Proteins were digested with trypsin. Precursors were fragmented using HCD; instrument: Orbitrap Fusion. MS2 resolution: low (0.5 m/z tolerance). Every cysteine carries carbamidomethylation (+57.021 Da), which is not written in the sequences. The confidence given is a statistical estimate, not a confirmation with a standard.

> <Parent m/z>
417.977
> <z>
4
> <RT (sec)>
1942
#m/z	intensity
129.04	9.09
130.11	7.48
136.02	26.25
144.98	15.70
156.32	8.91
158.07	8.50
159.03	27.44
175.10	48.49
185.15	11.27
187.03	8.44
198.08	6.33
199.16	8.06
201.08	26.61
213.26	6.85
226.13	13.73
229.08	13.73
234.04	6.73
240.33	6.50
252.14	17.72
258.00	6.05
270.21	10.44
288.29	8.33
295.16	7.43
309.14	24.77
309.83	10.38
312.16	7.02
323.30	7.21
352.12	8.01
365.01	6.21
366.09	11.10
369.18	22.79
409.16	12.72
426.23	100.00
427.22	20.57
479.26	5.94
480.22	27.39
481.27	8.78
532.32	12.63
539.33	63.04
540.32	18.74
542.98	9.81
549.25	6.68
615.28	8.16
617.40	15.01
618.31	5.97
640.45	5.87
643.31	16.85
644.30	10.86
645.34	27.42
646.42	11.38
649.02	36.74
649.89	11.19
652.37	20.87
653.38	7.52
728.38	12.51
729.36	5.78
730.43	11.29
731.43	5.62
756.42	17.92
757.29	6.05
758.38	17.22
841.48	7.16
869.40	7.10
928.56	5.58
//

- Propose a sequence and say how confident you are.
  - GSVEPDRYIILGGHR: 99%

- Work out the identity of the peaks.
    175.10 y1 +R
  312.16 y2 +H
  369.18 y3 +G
  185.15 y3^2
  426.23 y4 +G
  539.33 y5 +L
  270.21 y5^2
  652.37 y6 +I
  928.56 y8 +YI
  542.98 y9^2 +R
  649.02 y11^2 +PD
  144.98 b2 +GS
  158.07 y1-17
  295.16 y2-17
  352.12 y3-17
  409.16 y4-17
  226.13 b3-18
  136.02 immonium Y
  427.22 y4 M+1
  540.32 y5 M+1
  653.38 y6 M+1

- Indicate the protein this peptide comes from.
  N-acetylated-alpha-linked acidic dipeptidase 2 (NAALAD2, A0A8D1G8N6), residues 354 to 368; it is shared, with other genes numbering 8.